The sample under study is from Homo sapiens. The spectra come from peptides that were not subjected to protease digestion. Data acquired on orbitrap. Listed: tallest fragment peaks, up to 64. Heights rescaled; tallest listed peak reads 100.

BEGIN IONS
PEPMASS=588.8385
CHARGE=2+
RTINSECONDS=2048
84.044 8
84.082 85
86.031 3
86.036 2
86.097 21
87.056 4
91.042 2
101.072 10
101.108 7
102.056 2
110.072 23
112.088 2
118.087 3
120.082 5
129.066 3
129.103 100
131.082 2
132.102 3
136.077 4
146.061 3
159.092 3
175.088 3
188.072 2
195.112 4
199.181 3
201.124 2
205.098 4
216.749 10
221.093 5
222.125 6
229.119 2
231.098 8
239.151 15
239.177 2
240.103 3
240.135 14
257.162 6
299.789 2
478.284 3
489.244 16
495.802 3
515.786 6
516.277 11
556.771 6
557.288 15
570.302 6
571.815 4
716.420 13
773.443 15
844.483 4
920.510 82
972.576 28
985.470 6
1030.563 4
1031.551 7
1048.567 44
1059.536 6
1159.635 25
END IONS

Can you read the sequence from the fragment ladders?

For precursor m/z 588.8385 and charge 2+: neutral mass 1175.662 Da.

Series: y; read from: C-terminus; start: water plus a proton (19.018):
y1 205.098: +186.080 = W
y(n) 773.443: +568.345 = a gap, left open
y(n) 920.510: +147.067 = F
y(n) 1048.567: +128.057 = Q
End of the y ladder to MH+: 128.10 = K

b ladder as read from the N-terminus, with a proton (1.007) as the base:
b2 257.162: +256.155 = perhaps K + Q (order unknown)
b(n) 716.420: +459.258 = a gap, left open
b(n) 844.483: +128.063 = Q
b(n) 972.576: +128.093 = K
Taking water and the last b ion from MH+ leaves 186.08 = W

The complement of y 773.443 lies 312.19 from b 716.420: possibly R + R

What the steps support is KQF<312.19>QKW; they leave the rest open.

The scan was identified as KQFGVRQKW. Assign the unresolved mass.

Gap 312.19 -> GVR (312.191)
Total: 1175.656 Da calculated, 1175.662 Da from the precursor.

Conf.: firm
Peaks accounted for:
mz,ion
84.082,Imm-K-NH3
920.510,y7
1048.567,y8
972.576,b8
239.151,b2-H2O
773.443,y6
240.135,b2-NH3
716.420,b6
516.277,y8-NH3++
101.072,Imm-Q
84.044,Imm-Q-NH3
101.108,a1
1031.551,y8-NH3
257.162,b2
222.125,b4-H2O++
120.082,Imm-F
844.483,b7
205.098,y1
159.092,Imm-W
112.088,Imm-R-NH3